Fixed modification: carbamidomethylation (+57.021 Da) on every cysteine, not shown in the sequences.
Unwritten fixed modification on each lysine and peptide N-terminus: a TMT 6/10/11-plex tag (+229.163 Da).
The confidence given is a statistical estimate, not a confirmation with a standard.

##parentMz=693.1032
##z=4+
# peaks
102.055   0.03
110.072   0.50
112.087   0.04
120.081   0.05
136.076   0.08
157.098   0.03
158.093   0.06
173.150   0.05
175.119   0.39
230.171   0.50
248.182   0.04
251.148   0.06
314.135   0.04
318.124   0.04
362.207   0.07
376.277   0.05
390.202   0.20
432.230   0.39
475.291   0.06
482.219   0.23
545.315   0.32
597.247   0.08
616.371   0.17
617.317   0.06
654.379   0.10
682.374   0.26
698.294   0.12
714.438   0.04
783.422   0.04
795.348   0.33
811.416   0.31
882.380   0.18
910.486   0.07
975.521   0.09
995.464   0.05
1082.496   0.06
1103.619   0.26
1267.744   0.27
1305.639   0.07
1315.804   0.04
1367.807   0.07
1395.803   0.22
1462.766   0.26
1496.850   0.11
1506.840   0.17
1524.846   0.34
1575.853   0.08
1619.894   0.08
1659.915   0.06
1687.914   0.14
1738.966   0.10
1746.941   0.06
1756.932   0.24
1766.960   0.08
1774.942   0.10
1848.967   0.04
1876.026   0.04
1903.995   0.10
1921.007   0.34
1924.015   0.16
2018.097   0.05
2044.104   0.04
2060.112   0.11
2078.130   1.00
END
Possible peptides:
- SDLHEVKQEYSISPTDFCR 0.99
Modifications: only the fixed ones
Chemical formula: C115[13C]8H191N29[15N]2O39S
Calculated mass: 2768.3845 Da
Error: -0.3 ppm
Share of listed intensity explained: 62%
Backbone bonds with an ion: 16 of 18
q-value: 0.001
Protein's organism: Homo sapiens
Precursor neutral mass: 2768.384 Da
What each peak is: 110.072 [immonium H], 230.171 [cleaved tag], 175.119 [y1+], 432.230 [b2+], 1524.846 [b9+], 795.348 [y6+], 545.315 [b3+], 811.416 [b5+], 1267.744 [b7+], 682.374 [b4+], 1756.932 [b11-H2O+], 482.219 [y3+], 1395.803 [b8+], 882.380 [y7+], 1506.840 [b9-H2O+], 1687.914 [b10+], 698.294 [y5+], 1496.850 [a9+], 654.379 [a4+], 1774.942 [b11+], 136.076 [immonium Y], 597.247 [y4+], 1367.807 [a8+], 910.486 [b6+], 1659.915 [a10+], 1746.941 [a11+], 158.093 [y1-NH3+], 1082.496 [y9+], 120.081 [immonium F], 995.464 [y8+], 318.124 [y2-NH3+], 783.422 [a5+], 314.135 [int. PTD], 714.438 [int. EVKQ], 112.087 [immonium R-NH3], 102.055 [immonium E]

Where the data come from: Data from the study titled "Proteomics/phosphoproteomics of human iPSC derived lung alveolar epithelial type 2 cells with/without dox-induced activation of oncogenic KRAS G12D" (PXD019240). The sample under study is from Homo sapiens. Sample details: strain: iPSC line with NKX2-1 GFP and SFTPC tdTomato reporters; material: iPSC-derived alveolar epithelial type 2 cells; genotype: doxycycline-inducible KRAS G12D in AAVS1; extract: whole proteome; tmt mix: doxycycline vs vehicle. Proteolysis was carried out with trypsin. Measurements were performed with Q Exactive HF-X as the instrument. Charge deconvolution was applied to those fragments whose charge was readable.